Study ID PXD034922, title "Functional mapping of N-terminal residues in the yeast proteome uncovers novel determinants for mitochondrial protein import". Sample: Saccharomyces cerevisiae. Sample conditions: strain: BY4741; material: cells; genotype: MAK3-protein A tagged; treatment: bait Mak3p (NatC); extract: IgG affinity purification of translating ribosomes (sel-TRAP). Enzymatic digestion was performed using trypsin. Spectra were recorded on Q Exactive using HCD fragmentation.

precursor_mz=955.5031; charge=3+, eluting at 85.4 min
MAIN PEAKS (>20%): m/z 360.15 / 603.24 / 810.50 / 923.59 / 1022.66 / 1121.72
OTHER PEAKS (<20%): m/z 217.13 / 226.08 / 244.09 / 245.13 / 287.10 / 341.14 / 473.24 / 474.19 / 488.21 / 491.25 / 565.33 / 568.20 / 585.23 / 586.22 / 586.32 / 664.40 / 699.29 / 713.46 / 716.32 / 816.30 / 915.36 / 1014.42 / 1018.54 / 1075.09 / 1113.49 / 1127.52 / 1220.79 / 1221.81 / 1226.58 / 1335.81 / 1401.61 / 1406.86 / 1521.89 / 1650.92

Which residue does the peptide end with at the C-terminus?
K, lysine.

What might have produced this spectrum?
[Acetyl]-SNPFDLLGNDVEDADVVVLPPKEIVK (99%)

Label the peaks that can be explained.
y7 = 810.50 | PFD internal = 360.15 | b5 = 603.24 | y8 = 923.59 | y9 = 1022.66 | y10 = 1121.72 | b6 = 716.32 | y19^2+ = 1018.54 | PFDL internal = 473.24 | b3 = 341.14 | b5-17 = 586.22 | PPKEIV internal = 664.40 | PF-28 internal = 217.13 | y20^2+ = 1075.09 | y11 = 1220.79 | b2-18 = 226.08 | y12 = 1335.81 | b5-18 = 585.23 | y15 = 1650.92 | y14 = 1521.89 | PFDLL internal = 586.32 | PPKEI internal = 565.33 | y13 = 1406.86 | GND internal = 287.10 | y6 = 713.46 | b4 = 488.21 | b2 = 244.09 | PF internal = 245.13 | b6-17 = 699.29

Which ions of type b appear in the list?
b2, b3, b4, b5 and b6.